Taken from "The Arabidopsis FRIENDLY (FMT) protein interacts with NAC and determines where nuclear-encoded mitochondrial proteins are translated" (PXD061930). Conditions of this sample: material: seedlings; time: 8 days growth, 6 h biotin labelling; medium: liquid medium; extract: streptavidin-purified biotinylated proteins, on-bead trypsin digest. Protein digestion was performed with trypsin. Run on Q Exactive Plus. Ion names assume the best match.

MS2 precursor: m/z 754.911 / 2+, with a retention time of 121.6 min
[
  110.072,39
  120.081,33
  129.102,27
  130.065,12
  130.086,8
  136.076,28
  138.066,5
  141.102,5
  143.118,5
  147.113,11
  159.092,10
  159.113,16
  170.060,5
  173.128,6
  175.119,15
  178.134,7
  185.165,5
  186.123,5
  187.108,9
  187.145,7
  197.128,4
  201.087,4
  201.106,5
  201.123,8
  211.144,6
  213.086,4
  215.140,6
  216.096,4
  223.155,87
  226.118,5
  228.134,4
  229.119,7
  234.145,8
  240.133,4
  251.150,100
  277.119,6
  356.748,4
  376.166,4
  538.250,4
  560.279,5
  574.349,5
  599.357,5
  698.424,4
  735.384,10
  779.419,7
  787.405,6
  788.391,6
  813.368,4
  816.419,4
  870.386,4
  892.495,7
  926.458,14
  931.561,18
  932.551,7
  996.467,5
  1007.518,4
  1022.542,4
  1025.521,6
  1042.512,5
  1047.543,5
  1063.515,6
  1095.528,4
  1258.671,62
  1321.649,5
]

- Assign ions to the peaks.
  147.11 -> y1, 234.15 -> y2, 574.35 -> y5, 931.56 -> y8, 1258.67 -> y11, 251.15 -> b2, 788.39 -> b7, 1063.52 -> b9, 129.10 -> y1-H2O, 130.09 -> y1-NH3, 223.16 -> a2, 159.11 -> internal-VS-CO, 187.11 -> internal-VS, 211.14 -> internal-LP, 213.09 -> internal-PD, 538.25 -> internal-PDDPL, 599.36 -> internal-PLFQL, 698.42 -> internal-PLFQLV, 110.07 -> immonium H, 120.08 -> immonium F

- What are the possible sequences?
  * HLPDDPLFQLVSK, very strong, 99%

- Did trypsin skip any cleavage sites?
  No site was missed.

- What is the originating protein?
  Citrate synthase 4, mitochondrial (CSY4, P20115), residues 374 to 386; the same sequence is also encoded elsewhere (other genes: 4).

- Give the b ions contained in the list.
  b2, b7 and b9.

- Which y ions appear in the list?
  y1, y2, y5, y8 and y11.